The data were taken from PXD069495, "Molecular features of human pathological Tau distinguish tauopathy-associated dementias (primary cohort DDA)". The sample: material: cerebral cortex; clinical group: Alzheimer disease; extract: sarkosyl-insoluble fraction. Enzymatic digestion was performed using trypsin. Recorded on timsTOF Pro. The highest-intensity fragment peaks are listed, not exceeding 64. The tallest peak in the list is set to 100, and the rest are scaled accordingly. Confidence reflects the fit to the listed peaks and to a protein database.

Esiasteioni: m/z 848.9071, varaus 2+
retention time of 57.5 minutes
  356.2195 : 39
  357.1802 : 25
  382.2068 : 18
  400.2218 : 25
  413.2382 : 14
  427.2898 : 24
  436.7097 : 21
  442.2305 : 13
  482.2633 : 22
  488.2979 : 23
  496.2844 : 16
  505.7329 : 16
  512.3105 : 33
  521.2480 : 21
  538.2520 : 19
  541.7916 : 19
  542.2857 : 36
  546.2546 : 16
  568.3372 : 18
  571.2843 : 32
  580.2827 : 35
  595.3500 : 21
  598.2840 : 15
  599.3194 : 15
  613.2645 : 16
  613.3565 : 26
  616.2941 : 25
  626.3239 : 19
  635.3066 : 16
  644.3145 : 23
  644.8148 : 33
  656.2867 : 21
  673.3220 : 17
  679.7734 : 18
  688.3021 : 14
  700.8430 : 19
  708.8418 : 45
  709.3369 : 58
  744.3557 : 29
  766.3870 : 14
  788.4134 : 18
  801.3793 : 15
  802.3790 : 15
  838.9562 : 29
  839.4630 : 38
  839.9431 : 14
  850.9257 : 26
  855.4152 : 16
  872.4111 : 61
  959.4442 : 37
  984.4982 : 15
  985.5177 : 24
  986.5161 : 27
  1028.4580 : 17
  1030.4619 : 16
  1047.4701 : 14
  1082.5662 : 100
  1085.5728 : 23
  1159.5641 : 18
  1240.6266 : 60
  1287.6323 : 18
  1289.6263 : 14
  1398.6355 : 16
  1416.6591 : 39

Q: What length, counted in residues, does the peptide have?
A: 17 residues.

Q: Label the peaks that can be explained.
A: 357.18 (internal QEV); 382.21 (b5-H2O); 400.22 (b5); 538.25 (y4); 598.28 (b7-H2O); 616.29 (b7); 673.32 (b8); 744.36 (b9); 872.41 (b10); 959.44 (b11); 1028.46 (b12-H2O); 1159.56 (b13); 1287.63 (b14); 1398.64 (b15-H2O); 1416.66 (b15)

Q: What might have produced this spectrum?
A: AIGSASEGAQSSLQEVY (confidence 0.99)